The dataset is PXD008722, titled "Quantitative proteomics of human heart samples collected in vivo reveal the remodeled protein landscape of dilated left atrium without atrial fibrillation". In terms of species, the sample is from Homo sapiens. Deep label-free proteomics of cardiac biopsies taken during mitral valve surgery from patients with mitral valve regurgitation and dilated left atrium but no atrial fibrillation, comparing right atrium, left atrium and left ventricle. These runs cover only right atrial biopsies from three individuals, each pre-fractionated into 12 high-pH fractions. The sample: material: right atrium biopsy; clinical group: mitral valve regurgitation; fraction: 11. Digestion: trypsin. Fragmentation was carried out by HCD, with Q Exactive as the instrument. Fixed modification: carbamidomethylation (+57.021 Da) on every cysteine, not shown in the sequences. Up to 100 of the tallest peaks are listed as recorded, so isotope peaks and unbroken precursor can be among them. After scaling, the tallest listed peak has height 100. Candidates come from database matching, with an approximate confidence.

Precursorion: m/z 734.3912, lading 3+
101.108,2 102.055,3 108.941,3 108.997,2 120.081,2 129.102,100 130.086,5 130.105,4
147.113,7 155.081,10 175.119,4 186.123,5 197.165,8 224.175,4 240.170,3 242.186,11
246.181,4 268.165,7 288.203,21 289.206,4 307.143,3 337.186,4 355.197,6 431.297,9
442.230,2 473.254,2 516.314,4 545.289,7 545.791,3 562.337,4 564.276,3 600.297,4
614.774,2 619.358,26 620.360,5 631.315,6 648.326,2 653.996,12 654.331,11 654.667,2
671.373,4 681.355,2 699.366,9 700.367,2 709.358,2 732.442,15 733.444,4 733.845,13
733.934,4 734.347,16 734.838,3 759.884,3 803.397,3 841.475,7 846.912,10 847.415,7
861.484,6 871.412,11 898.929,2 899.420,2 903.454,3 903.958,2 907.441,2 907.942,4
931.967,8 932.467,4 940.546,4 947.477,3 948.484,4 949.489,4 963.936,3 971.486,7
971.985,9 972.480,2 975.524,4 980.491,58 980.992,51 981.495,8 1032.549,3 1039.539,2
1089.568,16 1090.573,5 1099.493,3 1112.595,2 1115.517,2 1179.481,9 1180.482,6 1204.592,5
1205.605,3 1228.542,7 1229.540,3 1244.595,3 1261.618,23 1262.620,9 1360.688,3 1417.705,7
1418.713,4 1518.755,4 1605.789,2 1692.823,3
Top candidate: KIPGISSTGVGDGGNELGMGKVK
Confidence: almost certain, 99%
PTMs: none | Precursor error: -0.2 ppm | Share of listed intensity explained: 75% | Neutral mass: 2200.152 Da | Residues whose order the peaks leave open: K1-I2, G20-K21
Peak labels: y1 at 147.113, y2 at 246.181, y4 at 431.297, y5 at 562.337, y6 at 619.358, y7 at 732.442, y8 at 861.484, y9 at 975.524, y10 at 1032.549, y11 at 1089.568, y11++ at 545.289, y12 at 1204.592, y13 at 1261.618, y13++ at 631.315, y14 at 1360.688, y15 at 1417.705, y15++ at 709.358, y16 at 1518.755, y16++ at 759.884, y17 at 1605.789, y17++ at 803.397, y18 at 1692.823, y18++ at 846.912, y19++ at 903.454, y20++ at 931.967, y21++ at 980.491, y21+++ at 653.996, b2 at 242.186, b9 at 841.475, b10 at 940.546, b12 at 1112.595, y1-H2O at 129.102, y1-NH3 at 130.086, y13-NH3 at 1244.595, y21-H2O++ at 971.486, y21-NH3++ at 971.985, b2-H2O at 224.175, a1 at 101.108, int. PG at 155.081, int. GK at 186.123, int. IPG at 268.165, int. PGIS at 355.197, int. PGISS at 442.230, imm(E) at 102.055, y1-H2O isotope at 130.105, y11++ isotope at 545.791, y6 isotope at 620.360, y21+++ isotope at 654.331, y21+++ 2nd isotope at 654.667, y7 isotope at 733.444, y18++ isotope at 847.415, y19++ isotope at 903.958, y20++ isotope at 932.467, y21-NH3++ isotope at 972.480, y21++ isotope at 980.992, y21++ 2nd isotope at 981.495, y11 isotope at 1090.573, y12 isotope at 1205.605, y13 isotope at 1262.620, y15 isotope at 1418.713